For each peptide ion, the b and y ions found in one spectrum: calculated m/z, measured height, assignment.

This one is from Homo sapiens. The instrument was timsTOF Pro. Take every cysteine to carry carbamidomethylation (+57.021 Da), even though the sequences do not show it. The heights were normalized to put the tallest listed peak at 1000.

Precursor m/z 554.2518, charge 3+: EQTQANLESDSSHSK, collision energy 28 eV
(458.236, 527) y4
(495.230, 809) y9^2+
(545.268, 443) y5
(558.252, 443) b5
(651.800, 878) y12^2+
(660.295, 443) y6
(702.323, 687) y13^2+
(747.327, 405) y7
(876.369, 1000) y8
(1174.533, 206) y11

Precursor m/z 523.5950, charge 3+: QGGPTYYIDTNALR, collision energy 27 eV
(288.203, 364) y2
(359.240, 175) y3
(441.209, 302) b5
(473.283, 491) y4
(574.331, 451) y5
(604.273, 436) b6
(689.358, 1000) y6
(767.336, 367) b7
(802.442, 167) y7
(965.505, 116) y8

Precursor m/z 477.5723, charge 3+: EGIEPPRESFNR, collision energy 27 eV
(300.155, 305) b3
(436.230, 412) y3
(453.233, 434) y7^2+
(501.759, 1000) y8^2+
(523.262, 217) y4
(566.281, 427) y9^2+
(622.823, 346) y10^2+
(651.333, 217) y11^2+
(652.305, 386) y5
(905.459, 243) y7
(1142.548, 287) b10

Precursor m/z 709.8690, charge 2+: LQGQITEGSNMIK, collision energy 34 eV
(242.150, 698) b2
(299.171, 810) b3
(427.230, 595) b4
(505.280, 1000) y4
(540.314, 532) b5
(592.312, 690) y5
(649.334, 484) y6
(778.376, 79) y7
(879.424, 611) y8
(992.508, 230) y9
(1159.541, 397) b11
(1177.588, 325) y11

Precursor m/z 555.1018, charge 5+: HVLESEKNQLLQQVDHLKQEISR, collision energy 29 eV
(375.235, 362) y3
(412.219, 1000) b7^2+
(437.261, 763) y7^2+
(469.241, 506) b8^2+
(479.261, 487) b4
(504.278, 776) y4
(505.791, 493) y8^2+
(533.270, 710) b9^2+
(566.293, 171) b5
(589.812, 756) b10^2+
(612.838, 875) y10^2+
(632.336, 631) y5
(646.354, 631) b11^2+
(676.868, 526) y11^2+
(695.336, 408) b6
(760.431, 974) y6
(797.439, 408) y13^2+
(823.431, 342) b7
(873.515, 395) y7
(937.474, 237) b8
(1010.574, 296) y8
(1125.601, 237) y9

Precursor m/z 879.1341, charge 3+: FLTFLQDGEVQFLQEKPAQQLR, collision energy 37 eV
(261.160, 302) b2
(288.203, 370) y2
(362.207, 1000) b3
(416.262, 594) y3
(420.756, 609) y7^2+
(485.277, 693) y8^2+
(509.276, 406) b4
(544.320, 365) y4
(605.849, 787) y10^2+
(615.357, 693) y5
(622.360, 219) b5
(679.383, 375) y11^2+
(712.410, 708) y6
(743.412, 339) y12^2+
(750.419, 271) b6
(792.946, 568) y13^2+
(840.505, 229) y7
(857.468, 464) y14^2+
(865.445, 734) b7
(885.979, 490) y15^2+
(943.492, 646) y16^2+
(969.548, 375) y8
(1007.521, 573) y17^2+
(1051.510, 214) b9
(1064.063, 568) y18^2+
(1097.606, 214) y9
(1137.598, 812) y19^2+
(1150.578, 339) b10
(1188.121, 333) y20^2+
(1210.690, 276) y10